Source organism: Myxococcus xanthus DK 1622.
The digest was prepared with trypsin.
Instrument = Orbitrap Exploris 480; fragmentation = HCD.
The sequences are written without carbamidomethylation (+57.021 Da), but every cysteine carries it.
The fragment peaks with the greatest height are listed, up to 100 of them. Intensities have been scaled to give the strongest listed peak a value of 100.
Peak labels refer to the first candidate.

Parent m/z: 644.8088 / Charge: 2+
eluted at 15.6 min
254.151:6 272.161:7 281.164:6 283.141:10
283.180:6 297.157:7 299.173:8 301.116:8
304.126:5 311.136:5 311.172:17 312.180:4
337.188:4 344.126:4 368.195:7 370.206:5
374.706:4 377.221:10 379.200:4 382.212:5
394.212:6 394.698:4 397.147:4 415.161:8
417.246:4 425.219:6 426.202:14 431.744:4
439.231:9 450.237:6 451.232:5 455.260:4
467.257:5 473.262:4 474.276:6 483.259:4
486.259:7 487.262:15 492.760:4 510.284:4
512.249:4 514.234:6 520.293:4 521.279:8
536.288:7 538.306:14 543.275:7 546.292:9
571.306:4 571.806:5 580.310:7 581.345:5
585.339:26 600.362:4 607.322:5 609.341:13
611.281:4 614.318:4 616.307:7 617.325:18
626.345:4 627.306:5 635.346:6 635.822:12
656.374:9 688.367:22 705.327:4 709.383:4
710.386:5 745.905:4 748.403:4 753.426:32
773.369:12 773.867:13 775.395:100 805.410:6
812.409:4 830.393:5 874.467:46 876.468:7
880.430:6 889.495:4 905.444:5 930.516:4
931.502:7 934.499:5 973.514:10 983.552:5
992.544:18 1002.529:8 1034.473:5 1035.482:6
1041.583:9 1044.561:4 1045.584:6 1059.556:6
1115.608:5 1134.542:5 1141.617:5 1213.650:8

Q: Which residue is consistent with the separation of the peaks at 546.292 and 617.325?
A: The residue matching the gap of 71.033 is alanine (A), residue mass 71.037.

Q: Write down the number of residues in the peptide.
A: It has 13 residues.

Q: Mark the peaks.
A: [(417.246, "y3"), (546.292, "y4"), (617.325, "y5"), (688.367, "y6"), (775.395, "y7"), (874.467, "y8"), (1002.529, "y9"), (1059.556, "y10"), (616.307, "y12++"), (415.161, "b5"), (514.234, "b6"), (379.200, "y7-H2O++"), (492.760, "y9-H2O++"), (521.279, "y10-H2O++"), (397.147, "b5-H2O"), (301.116, "int. N[Deamidated]GQ")]

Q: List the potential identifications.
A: GGN[Deamidated]GQVSAAELER
Probability: 95%

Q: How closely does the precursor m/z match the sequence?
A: -1.9 ppm, based on a calculated m/z of 644.8100.

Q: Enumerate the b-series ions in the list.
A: b5 and b6.

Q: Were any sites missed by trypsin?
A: Count: 0.

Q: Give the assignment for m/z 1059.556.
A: m/z 1059.556 represents y10, namely the last 10 residues (GQVSAAELER), charge 1+.